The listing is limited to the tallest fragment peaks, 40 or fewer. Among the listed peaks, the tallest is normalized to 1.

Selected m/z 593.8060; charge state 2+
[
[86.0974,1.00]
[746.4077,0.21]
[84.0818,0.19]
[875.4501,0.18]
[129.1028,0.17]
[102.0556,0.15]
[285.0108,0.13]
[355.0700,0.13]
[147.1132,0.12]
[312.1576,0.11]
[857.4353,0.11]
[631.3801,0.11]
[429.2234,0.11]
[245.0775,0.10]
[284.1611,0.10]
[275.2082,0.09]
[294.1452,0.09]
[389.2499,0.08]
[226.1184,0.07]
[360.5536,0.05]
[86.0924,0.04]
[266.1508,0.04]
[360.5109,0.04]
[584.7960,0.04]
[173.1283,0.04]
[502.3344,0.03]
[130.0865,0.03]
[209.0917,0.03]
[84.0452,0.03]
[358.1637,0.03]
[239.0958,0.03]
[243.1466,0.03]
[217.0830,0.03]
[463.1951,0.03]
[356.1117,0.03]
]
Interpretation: [Gln->pyro-Glu]-QSIEDELNKK
Confidence in the match: very strong, 99%
Formula: C50H83N13O20; Theoretical neutral mass: 1185.5877 Da; Error: +8.2 ppm; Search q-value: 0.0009; Protein match: PH domain-containing protein DDB_G0275795 (DDB_G0275795, Q1ZXL0); Residues: 483-492; Order taken from the database: Q1-I3
Peak labels: 84.0452 (a1); 84.0818 (Imm-K-NH3); 86.0974 (Imm-L/I); 102.0556 (Imm-E); 129.1028 (y1-H2O); 130.0865 (y1-NH3); 147.1132 (y1); 217.0830 (int. ED-CO); 243.1466 (int. NK); 245.0775 (int. ED); 275.2082 (y2); 284.1611 (a3); 294.1452 (b3-H2O); 312.1576 (b3); 358.1637 (int. IED); 389.2499 (y3); 429.2234 (y7-H2O^2+); 502.3344 (y4); 584.7960 (p-H2O^2+); 631.3801 (y5); 746.4077 (y6); 857.4353 (y7-H2O); 875.4501 (y7)

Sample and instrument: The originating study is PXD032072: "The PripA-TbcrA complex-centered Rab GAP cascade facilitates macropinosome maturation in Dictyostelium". Sample origin: Dictyostelium discoideum. Proteins were subjected to digestion with trypsin. Run on Q Exactive, fragmented with HCD.